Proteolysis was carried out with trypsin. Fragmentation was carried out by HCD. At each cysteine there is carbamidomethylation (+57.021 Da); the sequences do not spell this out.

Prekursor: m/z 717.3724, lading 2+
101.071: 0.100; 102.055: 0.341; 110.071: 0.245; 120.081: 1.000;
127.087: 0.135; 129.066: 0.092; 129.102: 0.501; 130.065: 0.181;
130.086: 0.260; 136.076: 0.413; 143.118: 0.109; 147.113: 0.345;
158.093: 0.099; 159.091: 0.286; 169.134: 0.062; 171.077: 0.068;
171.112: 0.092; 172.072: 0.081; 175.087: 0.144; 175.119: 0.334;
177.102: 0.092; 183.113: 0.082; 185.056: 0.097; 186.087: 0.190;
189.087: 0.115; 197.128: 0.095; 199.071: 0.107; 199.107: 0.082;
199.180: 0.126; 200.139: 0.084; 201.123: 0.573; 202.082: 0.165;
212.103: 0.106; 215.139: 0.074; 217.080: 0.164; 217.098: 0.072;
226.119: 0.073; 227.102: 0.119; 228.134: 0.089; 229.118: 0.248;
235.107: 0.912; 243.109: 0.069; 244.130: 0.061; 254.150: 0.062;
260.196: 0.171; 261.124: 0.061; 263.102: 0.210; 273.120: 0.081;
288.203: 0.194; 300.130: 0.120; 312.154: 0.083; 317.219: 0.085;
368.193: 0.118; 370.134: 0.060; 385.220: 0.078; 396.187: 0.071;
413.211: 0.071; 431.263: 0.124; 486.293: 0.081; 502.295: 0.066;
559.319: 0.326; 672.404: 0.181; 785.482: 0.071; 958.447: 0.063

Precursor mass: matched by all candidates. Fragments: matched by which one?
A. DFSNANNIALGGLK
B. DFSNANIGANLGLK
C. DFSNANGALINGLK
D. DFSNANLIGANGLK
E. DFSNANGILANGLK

Option D: DFSNANLIGANGLK. b and y ions that find a matching peak: 5 for A, 6 for B, 6 for C, 9 for D and 7 for E.

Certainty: 99%
Explained peaks:
147.113	y1
260.196	y2
317.219	y3
431.263	y4
502.295	y5
559.319	y6
672.404	y7
785.482	y8
263.102	b2
129.102	y1-H2O
130.086	y1-NH3
235.107	a2
243.109	GAN internal
273.120	SNA internal
300.130	NAN internal
413.211	NANL internal
120.081	imm F